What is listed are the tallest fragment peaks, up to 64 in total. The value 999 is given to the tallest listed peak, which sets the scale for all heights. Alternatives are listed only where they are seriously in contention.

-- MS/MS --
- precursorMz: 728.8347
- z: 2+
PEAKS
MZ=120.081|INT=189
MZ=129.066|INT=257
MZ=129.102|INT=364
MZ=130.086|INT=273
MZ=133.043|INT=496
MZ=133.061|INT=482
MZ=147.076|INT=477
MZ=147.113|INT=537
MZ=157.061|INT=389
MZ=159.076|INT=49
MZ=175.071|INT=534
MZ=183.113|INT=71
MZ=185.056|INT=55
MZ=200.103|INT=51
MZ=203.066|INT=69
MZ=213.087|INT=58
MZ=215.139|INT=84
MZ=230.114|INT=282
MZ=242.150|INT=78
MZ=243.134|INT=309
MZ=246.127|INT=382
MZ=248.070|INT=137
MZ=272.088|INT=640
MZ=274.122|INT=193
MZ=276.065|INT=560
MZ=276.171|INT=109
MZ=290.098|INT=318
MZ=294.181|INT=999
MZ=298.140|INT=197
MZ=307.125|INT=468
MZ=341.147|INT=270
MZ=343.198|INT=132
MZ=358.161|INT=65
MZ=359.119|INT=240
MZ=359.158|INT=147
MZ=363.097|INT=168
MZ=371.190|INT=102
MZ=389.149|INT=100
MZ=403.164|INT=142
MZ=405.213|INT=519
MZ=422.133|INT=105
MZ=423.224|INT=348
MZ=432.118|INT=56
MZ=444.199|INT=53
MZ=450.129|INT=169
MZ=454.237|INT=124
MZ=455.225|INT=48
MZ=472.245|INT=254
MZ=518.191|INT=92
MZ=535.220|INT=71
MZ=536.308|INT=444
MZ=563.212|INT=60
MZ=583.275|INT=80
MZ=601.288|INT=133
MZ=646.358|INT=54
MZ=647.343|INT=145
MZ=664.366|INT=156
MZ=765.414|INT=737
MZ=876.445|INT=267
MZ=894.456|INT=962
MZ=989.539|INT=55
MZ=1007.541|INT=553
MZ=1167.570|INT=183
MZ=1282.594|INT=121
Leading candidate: SSDC[Carbamidomethyl]LETQLEFK (confident)
Modified residues: carbamidomethylation on C4
Monoisotopic mass: 1455.6552 Da
Mass error: -0.2 ppm
Share of listed intensity explained: 84%
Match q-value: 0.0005
Organism: Spodoptera frugiperda
Fragment matches: 120.081: Imm-F, 129.102: y1-H2O+, 130.086: y1-NH3+, 133.043: Imm-C(cam), 147.076: a2+, 147.113: y1+, 157.061: b2-H2O+, 175.071: b2+, 185.056: internal SD-H2O, 203.066: internal SD, 215.139: internal LE-CO, 230.114: internal TQ, 242.150: internal QL, 243.134: internal LE, 246.127: internal C[Carbamidomethyl]L-CO, 248.070: internal DC[Carbamidomethyl]-CO, 272.088: b3-H2O+, 274.122: internal C[Carbamidomethyl]L, 276.065: internal DC[Carbamidomethyl], 276.171: y2-H2O+, 290.098: b3+, 294.181: y2+, 341.147: internal ETQ-H2O, 343.198: internal TQL, 359.158: internal ETQ, 363.097: internal SDC[Carbamidomethyl], 371.190: internal QLE, 389.149: internal DC[Carbamidomethyl]L, 403.164: internal C[Carbamidomethyl]LE, 405.213: y3-H2O+, 422.133: a4+, 423.224: y3+, 432.118: b4-H2O+, 450.129: b4+, 518.191: internal DC[Carbamidomethyl]LE, 535.220: a5+, 536.308: y4+, 563.212: b5+, 646.358: y5-H2O+, 647.343: y5-NH3+, 664.366: y5+, 765.414: y6+, 876.445: y7-H2O+, 894.456: y7+, 989.539: y8-H2O+, 1007.541: y8+, 1167.570: y9+, 1282.594: y10+

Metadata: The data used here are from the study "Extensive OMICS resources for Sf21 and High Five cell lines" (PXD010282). The study's record names Spodoptera frugiperda and Trichoplusia ni. Conditions of this sample: strain: Sf21; material: cells; extract: tryptic peptides, high pH reversed-phase prefractionated; method: MaxQuant Andromeda peak list, HCD FTMS. Enzyme used for proteolysis: trypsin. The peak lists were processed by MaxQuant, which moves fragments of known charge to their 1+ m/z.